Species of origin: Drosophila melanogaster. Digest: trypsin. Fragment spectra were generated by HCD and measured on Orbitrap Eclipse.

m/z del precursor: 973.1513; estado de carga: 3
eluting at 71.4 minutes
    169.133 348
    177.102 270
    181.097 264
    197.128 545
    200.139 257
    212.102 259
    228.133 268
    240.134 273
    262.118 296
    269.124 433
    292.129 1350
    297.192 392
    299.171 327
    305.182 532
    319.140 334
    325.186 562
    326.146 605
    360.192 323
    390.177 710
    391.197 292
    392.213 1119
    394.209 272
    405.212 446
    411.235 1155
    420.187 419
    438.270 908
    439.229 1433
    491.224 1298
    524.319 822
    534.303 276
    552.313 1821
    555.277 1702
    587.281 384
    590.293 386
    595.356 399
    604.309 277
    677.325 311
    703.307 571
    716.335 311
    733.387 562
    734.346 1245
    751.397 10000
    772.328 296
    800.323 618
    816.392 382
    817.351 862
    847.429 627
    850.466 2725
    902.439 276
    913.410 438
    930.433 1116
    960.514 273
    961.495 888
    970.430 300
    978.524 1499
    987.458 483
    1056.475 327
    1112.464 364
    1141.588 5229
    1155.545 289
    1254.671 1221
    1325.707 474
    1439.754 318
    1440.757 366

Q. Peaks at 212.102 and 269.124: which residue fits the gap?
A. gap=57.022; residue=glycine (G); residue mass=57.021

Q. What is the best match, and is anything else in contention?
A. GGPGGIIC(triox)NIGSVTGFNAIYQVPVYSGTK
Est. probability: 90%

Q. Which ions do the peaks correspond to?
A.
int VP-CO	169.13
int VP	197.13
int NI-CO	200.14
b3	212.10
int NI	228.13
int FN	262.12
b4	269.12
int YQ	292.13
int NAI	299.17
y3	305.18
int GFN	319.14
int QVP	325.19
b5	326.15
int PVY	360.19
int GFNA	390.18
int YQV	391.20
y4	392.21
int IYQ	405.21
a6	411.24
int TGFN	420.19
int PGGII	438.27
b6	439.23
a7	524.32
b7-H2O	534.30
b7	552.31
y5	555.28
b8	703.31
y7-H2O	733.39
y7	751.40
b9-NH3	800.32
b9	817.35
y8	850.47
a10	902.44
b10-NH3	913.41
b10	930.43
y9-H2O	960.51
y9-NH3	961.50
b11-NH3	970.43
y9	978.52
b11	987.46
b12-H2O	1056.48
y10	1141.59
b13-H2O	1155.55
y11	1254.67
y12	1325.71
y13	1439.75
y13 iso1	1440.76

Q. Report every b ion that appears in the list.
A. b3, b4, b5, b6, b7, b8, b9, b10 and b11.

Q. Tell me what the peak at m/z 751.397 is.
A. m/z 751.397 = y7; the last 7 residues (PVYSGTK), charge 1+.

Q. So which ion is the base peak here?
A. m/z 751.397 corresponds to y7, i.e. the last 7 residues (PVYSGTK), charge 1+.

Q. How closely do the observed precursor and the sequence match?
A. The calculated value is m/z 973.1515, and the resulting error is -0.2 ppm.